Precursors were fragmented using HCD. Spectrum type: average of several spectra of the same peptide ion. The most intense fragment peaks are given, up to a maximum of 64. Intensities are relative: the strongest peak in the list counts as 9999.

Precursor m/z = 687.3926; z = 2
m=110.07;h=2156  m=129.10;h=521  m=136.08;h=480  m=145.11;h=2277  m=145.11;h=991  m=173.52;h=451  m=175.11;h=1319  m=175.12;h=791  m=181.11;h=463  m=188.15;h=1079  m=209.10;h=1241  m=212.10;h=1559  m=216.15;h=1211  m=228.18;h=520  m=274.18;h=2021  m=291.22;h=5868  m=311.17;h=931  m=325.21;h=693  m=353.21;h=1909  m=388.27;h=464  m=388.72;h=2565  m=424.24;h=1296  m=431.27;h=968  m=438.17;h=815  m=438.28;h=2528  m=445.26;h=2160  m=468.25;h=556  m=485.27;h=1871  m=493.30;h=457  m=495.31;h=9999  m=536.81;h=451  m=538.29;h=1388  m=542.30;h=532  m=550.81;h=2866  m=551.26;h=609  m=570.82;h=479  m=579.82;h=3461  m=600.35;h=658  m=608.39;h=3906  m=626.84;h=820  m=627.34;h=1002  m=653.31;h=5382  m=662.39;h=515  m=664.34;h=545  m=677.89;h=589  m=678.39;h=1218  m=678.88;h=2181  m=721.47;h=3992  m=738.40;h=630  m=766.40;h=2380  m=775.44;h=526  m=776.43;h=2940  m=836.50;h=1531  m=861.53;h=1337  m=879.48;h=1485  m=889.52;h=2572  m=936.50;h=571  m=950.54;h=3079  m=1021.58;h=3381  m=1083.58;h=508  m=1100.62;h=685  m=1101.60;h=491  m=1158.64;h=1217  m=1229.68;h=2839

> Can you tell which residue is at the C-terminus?
K, that is, lysine.

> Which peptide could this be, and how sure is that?
(+144.10)-AHANDLIGFK(+144.10), high, 99%

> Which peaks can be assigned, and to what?
291.22 y1, 438.28 y2, 495.31 y3, 608.39 y4, 721.47 y5, 836.50 y6, 950.54 y7, 1021.58 y8, 1158.64 y9, 579.82 y9^2, 216.15 b1, 353.21 b2, 424.24 b3, 538.29 b4, 653.31 b5, 766.40 b6, 879.48 b7, 936.50 b8, 1083.58 b9, 570.82 y9-H2O^2, 188.15 a1, 325.21 a2, 738.40 a6, 678.39 prec-H2O^2, 678.88 prec-NH3^2, 181.11 HA-CO internal, 209.10 HA internal, 431.27 LIGF internal, 438.17 HAND internal, 110.07 imm. H, 145.11 cleaved tag

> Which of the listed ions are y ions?
y1, y2, y3, y4, y5, y6, y7, y8 and y9.